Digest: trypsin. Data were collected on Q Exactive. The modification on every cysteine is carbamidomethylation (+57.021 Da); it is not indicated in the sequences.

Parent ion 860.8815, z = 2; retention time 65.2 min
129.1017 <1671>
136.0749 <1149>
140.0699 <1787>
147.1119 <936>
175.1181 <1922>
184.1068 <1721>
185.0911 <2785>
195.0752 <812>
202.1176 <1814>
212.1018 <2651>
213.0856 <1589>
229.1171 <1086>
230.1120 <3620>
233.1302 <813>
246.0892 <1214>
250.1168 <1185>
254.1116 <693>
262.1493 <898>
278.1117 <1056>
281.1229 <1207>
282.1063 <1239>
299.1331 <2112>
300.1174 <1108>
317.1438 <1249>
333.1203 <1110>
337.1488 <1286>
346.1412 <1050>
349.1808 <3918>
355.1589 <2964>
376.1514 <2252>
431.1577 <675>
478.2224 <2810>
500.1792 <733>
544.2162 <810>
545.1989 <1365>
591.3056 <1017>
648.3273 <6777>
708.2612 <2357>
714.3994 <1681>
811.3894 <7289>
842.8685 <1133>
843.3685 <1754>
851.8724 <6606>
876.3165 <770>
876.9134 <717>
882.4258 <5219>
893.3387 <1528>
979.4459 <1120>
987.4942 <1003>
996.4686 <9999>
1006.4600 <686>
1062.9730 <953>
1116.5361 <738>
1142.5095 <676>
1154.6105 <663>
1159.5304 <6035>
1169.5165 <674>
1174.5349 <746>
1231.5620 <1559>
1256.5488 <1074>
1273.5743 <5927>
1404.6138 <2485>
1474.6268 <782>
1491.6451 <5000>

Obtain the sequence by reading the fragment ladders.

The precursor's neutral mass is 1719.748 Da, given m/z 860.8815 and charge 2+.

y series, reading in from the C-terminus, initial value water plus a proton (19.018):
y1 175.1181: +156.1003 = R
y2 262.1493: +87.0312 = S
y3 349.1808: +87.0315 = S
y4 478.2224: +129.0416 = E
y5 591.3056: +113.0832 = L/I
y6 648.3273: +57.0217 = G
y7 811.3894: +163.0621 = Y
y8 882.4258: +71.0364 = A
y9 996.4686: +114.0428 = N
y10 1159.5304: +163.0618 = Y
y11 1273.5743: +114.0439 = N
y12 1404.6138: +131.0395 = M
y13 1491.6451: +87.0313 = S
From the final y ion to the whole peptide (MH+): 229.11 = a gap (could be Q + T, in either order)

b ladder, read from the N-terminal end, beginning with a proton (1.007):
b2 230.1120: +229.1047 = a gap (could be Q + T, in either order)
b3 317.1438: +87.0318 = S

Reading, N- to C-terminus: [229.1047]SMNYNAYGLESSR (unresolved stretches are given as masses). Each L may be isoleucine.

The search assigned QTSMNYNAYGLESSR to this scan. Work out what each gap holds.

The gap of 229.1047 is QT, calculated 229.106.
Calculated mass 1719.752 Da; observed 1719.748 Da.

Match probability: 99%
Labelled peaks: [(996.47, "y9"), (811.39, "y7"), (648.33, "y6"), (851.87, "parent-H2O^2"), (1159.53, "y10"), (1273.57, "y11"), (882.43, "y8"), (1491.65, "y13"), (349.18, "y3"), (230.11, "b2"), (478.22, "y4"), (212.10, "b2-H2O"), (1404.61, "y12"), (708.26, "b6-NH3"), (299.13, "b3-H2O"), (175.12, "y1"), (202.12, "a2"), (213.09, "b2-NH3"), (893.34, "b8-NH3"), (545.20, "b5-NH3"), (317.14, "b3"), (246.09, "MN internal"), (250.12, "NY-CO internal"), (136.07, "Y immonium"), (979.45, "y9-NH3"), (333.12, "SMN internal"), (300.12, "b3-NH3"), (1256.55, "y11-NH3"), (278.11, "NY internal"), (591.31, "y5"), (262.15, "y2"), (544.22, "b5-H2O"), (1474.63, "y13-NH3"), (1142.51, "y10-NH3"), (431.16, "b4-NH3")]